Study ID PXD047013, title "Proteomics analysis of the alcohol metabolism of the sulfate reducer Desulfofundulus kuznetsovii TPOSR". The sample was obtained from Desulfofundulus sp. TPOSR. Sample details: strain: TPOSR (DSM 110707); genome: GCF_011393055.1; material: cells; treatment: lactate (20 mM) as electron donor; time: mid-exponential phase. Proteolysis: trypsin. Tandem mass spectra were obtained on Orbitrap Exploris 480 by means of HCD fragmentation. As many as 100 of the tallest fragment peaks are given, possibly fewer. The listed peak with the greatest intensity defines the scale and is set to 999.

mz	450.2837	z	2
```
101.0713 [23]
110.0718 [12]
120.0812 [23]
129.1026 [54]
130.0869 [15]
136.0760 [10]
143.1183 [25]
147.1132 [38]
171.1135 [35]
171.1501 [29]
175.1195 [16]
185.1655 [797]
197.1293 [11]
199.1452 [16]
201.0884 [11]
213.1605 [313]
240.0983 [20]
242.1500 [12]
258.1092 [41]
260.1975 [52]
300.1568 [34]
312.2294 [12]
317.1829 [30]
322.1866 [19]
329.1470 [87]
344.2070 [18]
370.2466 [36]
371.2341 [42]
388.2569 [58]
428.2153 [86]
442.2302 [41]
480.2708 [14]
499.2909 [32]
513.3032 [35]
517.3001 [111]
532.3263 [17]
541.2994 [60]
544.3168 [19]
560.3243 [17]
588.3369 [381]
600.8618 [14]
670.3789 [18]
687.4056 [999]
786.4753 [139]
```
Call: LVVAEQLK (prob. 99%)
Calculated mass: 898.5488 Da | Bonds covered: 7 of 7 | Source protein: Serine--tRNA ligase (serS, A0A6N7ISI9) | Order not fixed by the main ion series: none
Interpreted peaks: 101.0713 [immonium Q] | 129.1026 [y1-H2O] | 130.0869 [y1-NH3] | 143.1183 [internal-VA-CO] | 147.1132 [y1] | 171.1135 [internal-VA] | 171.1501 [internal-VV-CO] | 185.1655 [a2] | 199.1452 [internal-VV] | 201.0884 [internal-AE] | 213.1605 [b2] | 240.0983 [internal-EQ-H2O] | 242.1500 [internal-QL] | 258.1092 [internal-EQ] | 260.1975 [y2] | 300.1568 [internal-VAE] | 312.2294 [b3] | 329.1470 [internal-AEQ] | 344.2070 [y6++] | 370.2466 [y3-H2O] | 371.2341 [y3-NH3] | 388.2569 [y3] | 428.2153 [internal-VAEQ] | 442.2302 [internal-AEQL] | 499.2909 [y4-H2O] | 517.3001 [y4] | 588.3369 [y5] | 670.3789 [y6-NH3] | 687.4056 [y6] | 786.4753 [y7]